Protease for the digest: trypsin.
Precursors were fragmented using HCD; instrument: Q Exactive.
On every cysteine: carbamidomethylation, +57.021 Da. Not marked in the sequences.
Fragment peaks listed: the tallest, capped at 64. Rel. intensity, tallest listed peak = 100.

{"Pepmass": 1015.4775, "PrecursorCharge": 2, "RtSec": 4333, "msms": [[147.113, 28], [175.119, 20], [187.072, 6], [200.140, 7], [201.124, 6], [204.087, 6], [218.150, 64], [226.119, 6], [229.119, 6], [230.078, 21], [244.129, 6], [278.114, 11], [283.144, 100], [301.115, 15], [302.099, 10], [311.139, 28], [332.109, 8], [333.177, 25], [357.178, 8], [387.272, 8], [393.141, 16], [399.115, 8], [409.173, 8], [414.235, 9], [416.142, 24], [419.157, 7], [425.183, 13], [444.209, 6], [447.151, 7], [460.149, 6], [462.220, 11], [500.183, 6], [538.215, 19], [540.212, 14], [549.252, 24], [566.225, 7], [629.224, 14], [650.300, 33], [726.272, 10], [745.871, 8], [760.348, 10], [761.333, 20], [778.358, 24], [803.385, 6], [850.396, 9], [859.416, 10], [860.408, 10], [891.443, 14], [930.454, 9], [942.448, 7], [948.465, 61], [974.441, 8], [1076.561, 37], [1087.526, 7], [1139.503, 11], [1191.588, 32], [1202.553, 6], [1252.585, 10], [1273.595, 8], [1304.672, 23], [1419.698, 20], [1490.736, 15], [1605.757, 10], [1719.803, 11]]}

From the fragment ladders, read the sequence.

The uncharged mass of the precursor at m/z 1015.4775 (2+) is 2028.940 Da.

y fragments, read from the C-terminus, starting with one water and one proton (19.018):
y1 147.113: +128.095 = K
y2 218.150: +71.037 = A
y3 333.177: +115.027 = D
y4 462.220: +129.043 = E
y5 549.252: +87.032 = S
y6 650.300: +101.048 = T
y7 778.358: +128.058 = Q
y8 891.443: +113.085 = L/I
y9 948.465: +57.022 = G
y10 1076.561: +128.096 = K
y11 1191.588: +115.027 = D
y12 1304.672: +113.084 = L/I
y13 1419.698: +115.026 = D
y14 1490.736: +71.038 = A
y15 1605.757: +115.021 = D
y16 1719.803: +114.046 = N
MH+ minus the last y ion: 310.14 = perhaps F + Y (order unknown)

Reading from the N-terminal end, the b series starts at a proton (1.007):
b2 311.139: +310.132 = perhaps F + Y (order unknown)
b3 425.183: +114.044 = N
b4 540.212: +115.029 = D
b(n) 726.272: +186.060 = perhaps W, or A + D, or E + G (order unknown)
b(n) 1139.503: +413.231 = an open gap
b(n) 1252.585: +113.082 = L/I

What the steps support is [310.132]NDADLDKGLQTSEDAK; they leave the rest open. L = Leu or Ile.

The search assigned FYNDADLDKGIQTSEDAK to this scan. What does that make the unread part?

The gap of 310.132 is FY, calculated 310.132.
Its calculated mass is 2028.928 Da, and the precursor gives 2028.940.

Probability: 99%
Peaks accounted for:
  147.113 y1+
  187.072 internal DA
  200.140 y2-H2O+
  201.124 y2-NH3+
  218.150 y2+
  229.119 internal DL
  230.078 internal ND
  244.129 internal DK
  278.114 internal YN
  283.144 a2+
  301.115 internal NDA
  302.099 internal DAD
  311.139 b2+
  332.109 internal SED
  333.177 y3+
  393.141 internal YND
  414.235 internal LDKG
  416.142 internal NDAD
  425.183 b3+
  444.209 y4-H2O+
  462.220 y4+
  540.212 b4+
  549.252 y5+
  650.300 y6+
  726.272 b6+
  745.871 y14++
  760.348 y7-H2O+
  761.333 y7-NH3+
  778.358 y7+
  803.385 y15++
  860.408 y16++
  891.443 y8+
  930.454 y9-H2O+
  948.465 y9+
  1076.561 y10+
  1139.503 b10+
  1191.588 y11+
  1252.585 b11+
  1304.672 y12+
  1419.698 y13+
  1490.736 y14+
  1605.757 y15+
  1719.803 y16+